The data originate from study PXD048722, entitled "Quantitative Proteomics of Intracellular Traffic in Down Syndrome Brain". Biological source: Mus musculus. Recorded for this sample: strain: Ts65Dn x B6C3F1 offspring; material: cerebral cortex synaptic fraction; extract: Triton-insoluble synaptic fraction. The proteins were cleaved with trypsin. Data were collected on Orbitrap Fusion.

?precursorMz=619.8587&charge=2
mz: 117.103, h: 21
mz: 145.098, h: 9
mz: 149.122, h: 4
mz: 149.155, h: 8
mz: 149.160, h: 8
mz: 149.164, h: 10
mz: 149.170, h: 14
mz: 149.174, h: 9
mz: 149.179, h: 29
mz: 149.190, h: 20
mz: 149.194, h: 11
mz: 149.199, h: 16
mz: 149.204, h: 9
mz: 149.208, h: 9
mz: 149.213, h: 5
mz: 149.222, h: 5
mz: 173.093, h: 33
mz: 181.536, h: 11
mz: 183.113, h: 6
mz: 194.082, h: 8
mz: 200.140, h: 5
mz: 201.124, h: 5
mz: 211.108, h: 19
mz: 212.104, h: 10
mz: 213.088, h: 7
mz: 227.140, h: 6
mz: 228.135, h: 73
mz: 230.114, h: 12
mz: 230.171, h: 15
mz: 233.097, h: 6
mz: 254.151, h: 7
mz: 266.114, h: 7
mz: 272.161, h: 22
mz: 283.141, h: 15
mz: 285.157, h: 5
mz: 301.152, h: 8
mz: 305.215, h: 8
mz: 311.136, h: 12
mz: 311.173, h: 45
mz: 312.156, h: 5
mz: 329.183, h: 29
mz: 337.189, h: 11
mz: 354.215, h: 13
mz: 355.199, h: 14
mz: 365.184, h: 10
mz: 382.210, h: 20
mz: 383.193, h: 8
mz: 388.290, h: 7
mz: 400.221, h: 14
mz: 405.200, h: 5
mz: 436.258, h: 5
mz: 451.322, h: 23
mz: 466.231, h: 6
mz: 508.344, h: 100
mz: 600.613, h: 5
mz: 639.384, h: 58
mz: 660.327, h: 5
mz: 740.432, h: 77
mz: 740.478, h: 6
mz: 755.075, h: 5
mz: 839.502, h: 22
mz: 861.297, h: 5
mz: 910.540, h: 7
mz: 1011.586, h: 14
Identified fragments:
| m/z | ion |
|---|---|
| 451.322 | y1+ |
| 508.344 | y2+ |
| 639.384 | y3+ |
| 740.432 | y4+ |
| 839.502 | y5+ |
| 910.540 | y6+ |
| 1011.586 | y7+ |
| 228.135 | b2+ |
| 329.183 | b3+ |
| 400.221 | b4+ |
| 211.108 | b2-NH3+ |
| 311.173 | b3-H2O+ |
| 312.156 | b3-NH3+ |
| 382.210 | b4-H2O+ |
| 383.193 | b4-NH3+ |
| 200.140 | a2+ |
| 145.098 | int(TA-CO) |
| 173.093 | int(TA) |
| 183.113 | int(VT-H2O) |
| 201.124 | int(VT) |
| 212.104 | int(QT-H2O) |
| 230.114 | int(QT) |
| 233.097 | int(TM) |
| 254.151 | int(TAV-H2O) |
| 272.161 | int(TAV) |
| 283.141 | int(QTA-H2O) |
| 301.152 | int(QTA) |
| 305.215 | cleaved tag |
First choice: VQTAVTMGK[TMTpro]
Confidence in the match: 99%
Calculated mass: 1237.7025 Da; Explained intensity: 66%; Measured neutral mass: 1237.703 Da; Order taken from the database: V1-Q2